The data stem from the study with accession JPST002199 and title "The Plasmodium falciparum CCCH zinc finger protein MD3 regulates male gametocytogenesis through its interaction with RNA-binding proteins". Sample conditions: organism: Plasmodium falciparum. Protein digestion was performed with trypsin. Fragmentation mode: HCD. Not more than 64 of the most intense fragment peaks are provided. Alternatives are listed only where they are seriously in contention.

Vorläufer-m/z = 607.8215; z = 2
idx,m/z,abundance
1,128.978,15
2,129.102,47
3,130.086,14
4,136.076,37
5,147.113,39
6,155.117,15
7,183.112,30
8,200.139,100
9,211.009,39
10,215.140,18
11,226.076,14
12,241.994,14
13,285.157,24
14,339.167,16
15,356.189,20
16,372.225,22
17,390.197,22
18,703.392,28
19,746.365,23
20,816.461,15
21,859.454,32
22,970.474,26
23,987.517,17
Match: NIQINLENEK [99%]
Modified residues: none
Chemical formula: C51H87N15O19
Calculated monoisotopic mass: 1213.6303 Da
Precursor mass error: -1.5 ppm
Explained intensity: 57%
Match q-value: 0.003
Residues whose order the peaks leave open: N1-I2, N5-E7, N8-E9
Annotated peaks: 129.102 y_1-H2O | 130.086 y_1-NH3 | 147.113 y_1 | 200.139 a_2 | 339.167 b_3-NH3 | 356.189 b_3 | 390.197 y_3 | 746.365 y_6 | 859.454 y_7 | 970.474 y_8-NH3 | 987.517 y_8